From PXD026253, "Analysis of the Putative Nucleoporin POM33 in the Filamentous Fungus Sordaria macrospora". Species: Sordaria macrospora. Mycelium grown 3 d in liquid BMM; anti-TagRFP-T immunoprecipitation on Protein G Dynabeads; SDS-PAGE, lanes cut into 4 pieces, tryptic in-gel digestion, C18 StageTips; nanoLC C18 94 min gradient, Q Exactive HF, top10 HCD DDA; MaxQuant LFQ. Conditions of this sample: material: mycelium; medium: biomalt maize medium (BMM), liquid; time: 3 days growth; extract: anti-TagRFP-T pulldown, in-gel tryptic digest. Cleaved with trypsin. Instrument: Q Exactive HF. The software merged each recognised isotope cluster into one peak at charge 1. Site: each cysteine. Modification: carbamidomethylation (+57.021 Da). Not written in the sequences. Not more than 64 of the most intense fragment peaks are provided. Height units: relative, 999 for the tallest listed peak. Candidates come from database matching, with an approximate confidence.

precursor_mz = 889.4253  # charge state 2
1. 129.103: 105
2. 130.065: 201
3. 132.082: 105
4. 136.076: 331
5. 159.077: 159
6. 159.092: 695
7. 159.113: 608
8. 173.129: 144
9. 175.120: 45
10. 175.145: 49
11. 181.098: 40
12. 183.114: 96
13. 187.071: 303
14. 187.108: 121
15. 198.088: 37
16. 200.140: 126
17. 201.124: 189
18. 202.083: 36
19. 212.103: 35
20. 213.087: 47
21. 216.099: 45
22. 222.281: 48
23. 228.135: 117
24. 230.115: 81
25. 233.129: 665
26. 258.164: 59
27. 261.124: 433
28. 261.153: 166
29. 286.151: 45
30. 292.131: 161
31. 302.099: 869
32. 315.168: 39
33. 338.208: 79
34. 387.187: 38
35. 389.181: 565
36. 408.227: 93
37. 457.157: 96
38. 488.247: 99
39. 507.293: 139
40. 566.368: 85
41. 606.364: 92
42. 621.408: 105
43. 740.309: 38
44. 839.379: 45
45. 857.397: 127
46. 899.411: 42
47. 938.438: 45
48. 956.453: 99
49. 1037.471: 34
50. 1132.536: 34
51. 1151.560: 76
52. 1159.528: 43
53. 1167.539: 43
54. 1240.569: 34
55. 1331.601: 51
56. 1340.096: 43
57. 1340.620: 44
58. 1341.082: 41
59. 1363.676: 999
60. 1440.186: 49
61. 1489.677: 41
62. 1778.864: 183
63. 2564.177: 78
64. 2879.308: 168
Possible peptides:
#1 DADIPDEDTSLVVFNK	90%
Theoretical neutral mass: 1776.8418 Da
Error: -3.2 ppm
Share of listed intensity explained: 30%
Bonds covered: 7 of 15
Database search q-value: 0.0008
Protein's organism: Sordaria macrospora
Fragment ions: [(129.103, "y1-H2O"), (159.077, "a2"), (187.071, "b2"), (261.153, "y2"), (302.099, "b3"), (408.227, "y3"), (457.157, "int PDED"), (507.293, "y4"), (606.364, "y5"), (1363.676, "y12")]